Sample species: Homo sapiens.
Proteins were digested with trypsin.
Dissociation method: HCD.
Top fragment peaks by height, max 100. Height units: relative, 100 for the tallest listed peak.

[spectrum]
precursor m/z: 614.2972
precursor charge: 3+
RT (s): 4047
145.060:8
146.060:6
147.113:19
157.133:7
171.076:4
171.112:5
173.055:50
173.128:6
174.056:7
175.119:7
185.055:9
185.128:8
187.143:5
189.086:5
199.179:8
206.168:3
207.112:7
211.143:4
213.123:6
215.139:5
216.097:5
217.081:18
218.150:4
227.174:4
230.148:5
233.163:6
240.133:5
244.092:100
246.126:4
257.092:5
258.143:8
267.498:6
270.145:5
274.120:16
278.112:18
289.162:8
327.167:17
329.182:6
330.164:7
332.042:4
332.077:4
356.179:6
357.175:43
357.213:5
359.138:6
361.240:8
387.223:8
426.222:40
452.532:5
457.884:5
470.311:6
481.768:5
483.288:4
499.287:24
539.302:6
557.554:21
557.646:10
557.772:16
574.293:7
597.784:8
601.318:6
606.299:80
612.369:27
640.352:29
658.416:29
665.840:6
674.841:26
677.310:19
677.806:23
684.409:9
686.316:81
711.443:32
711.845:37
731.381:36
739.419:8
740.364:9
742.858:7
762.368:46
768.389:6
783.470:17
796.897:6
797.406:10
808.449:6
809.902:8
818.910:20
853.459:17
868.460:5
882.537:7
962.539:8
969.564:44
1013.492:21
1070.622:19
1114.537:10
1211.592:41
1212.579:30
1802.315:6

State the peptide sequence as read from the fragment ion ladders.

Charge 3+ and m/z 614.2972 put the neutral mass of the precursor at 1839.870 Da.

y series read C-terminus first; origin at water plus a proton (19.018):
y1 175.119: +156.101 = R
y2 289.162: +114.043 = N
y3 426.222: +137.060 = H
y4 539.302: +113.080 = L/I
y5 640.352: +101.050 = T
y6 739.419: +99.067 = V
y7 853.459: +114.040 = N
y8 1013.492: +160.033 = C(+57.02)
y9 1114.537: +101.045 = T
y10 1211.592: +97.055 = P
Spacing between the final y ion and MH+: 629.29 = residues left unassigned

b ladder (N-terminus first), start = proton (1.007):
b ion 173.055: +172.048 = possibly D + G (order not shown)
b ion 244.092: +71.037 = A
b ion 357.175: +113.083 = L/I

b 357.175 plus y 1211.592 differs from the neutral mass plus two protons by 273.12 = possibly C(+57.02) + L/I, or S + W (order not shown)

Combined: [172.048 Da]AL[273.12 Da]PTC(cam)NVTLHNR. These steps give only the mass of each gap. L = Leu or Ile.

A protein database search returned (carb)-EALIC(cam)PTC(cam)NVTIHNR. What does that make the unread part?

172.048 Da is (carb)-E, whose residues add up to 172.048.
273.12 Da is IC(cam), whose residues add up to 273.115.
Its calculated mass is 1839.872 Da, and the precursor gives 1839.870.

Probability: 0.99
What each peak is:
| m/z | ion |
|---|---|
| 175.119 | y(1) |
| 289.162 | y(2) |
| 426.222 | y(3) |
| 539.302 | y(4) |
| 640.352 | y(5) |
| 739.419 | y(6) |
| 853.459 | y(7) |
| 1013.492 | y(8) |
| 1114.537 | y(9) |
| 557.772 | y(9)++ |
| 1211.592 | y(10) |
| 606.299 | y(10)++ |
| 686.316 | y(11)++ |
| 742.858 | y(12)++ |
| 173.055 | b(1) |
| 244.092 | b(2) |
| 357.175 | b(3) |
| 597.784 | y(10)-NH3++ |
| 677.310 | y(11)-H2O++ |
| 677.806 | y(11)-NH3++ |
| 145.060 | a(1) |
| 216.097 | a(2) |
| 329.182 | a(3) |
| 157.133 | AL-CO internal |
| 185.128 | AL internal |
| 187.143 | TI-CO internal |
| 199.179 | LI-CO internal |
| 215.139 | TI internal |
| 227.174 | LI internal |
| 246.126 | IC(cam)-CO internal |
| 274.120 | IC(cam) internal |
| 359.138 | C(cam)PT internal |